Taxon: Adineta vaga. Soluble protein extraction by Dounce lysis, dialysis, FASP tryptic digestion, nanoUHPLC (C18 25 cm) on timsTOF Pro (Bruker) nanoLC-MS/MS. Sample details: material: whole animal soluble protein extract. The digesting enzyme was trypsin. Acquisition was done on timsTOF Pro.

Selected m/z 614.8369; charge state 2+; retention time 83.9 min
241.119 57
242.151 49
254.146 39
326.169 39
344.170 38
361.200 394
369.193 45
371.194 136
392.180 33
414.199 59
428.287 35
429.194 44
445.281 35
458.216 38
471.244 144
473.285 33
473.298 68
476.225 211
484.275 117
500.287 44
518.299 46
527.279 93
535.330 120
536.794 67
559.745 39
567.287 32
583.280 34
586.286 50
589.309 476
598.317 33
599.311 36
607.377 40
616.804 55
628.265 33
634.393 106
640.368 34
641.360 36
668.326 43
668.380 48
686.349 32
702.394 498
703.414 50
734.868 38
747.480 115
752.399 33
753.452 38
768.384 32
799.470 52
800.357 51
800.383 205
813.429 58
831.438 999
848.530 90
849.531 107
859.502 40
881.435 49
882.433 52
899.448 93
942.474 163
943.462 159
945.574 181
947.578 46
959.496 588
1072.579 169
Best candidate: GVIQEILDWR (99%)
Monoisotopic mass: 1227.6612 Da
Precursor error: -1.6 ppm
Intensity explained: 61%
Bonds covered: 7 of 9
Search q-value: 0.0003
Residues the ladder does not order: G1-V2, W9-R10
Marked peaks: y6 (831.438) | y7 (959.496) | y5 (702.394) | y4 (589.309) | y2 (361.200) | y3 (476.225) | y8 (1072.579) | y7-NH3 (942.474) | y7-H2O++ (471.244) | IQE internal (371.194) | IQEI internal (484.275) | b5 (527.279) | y8++ (536.794) | y6-H2O (813.429) | IQ internal (242.151) | y2-NH3 (344.170) | y3-H2O (458.216) | b7 (753.452) | b6 (640.368)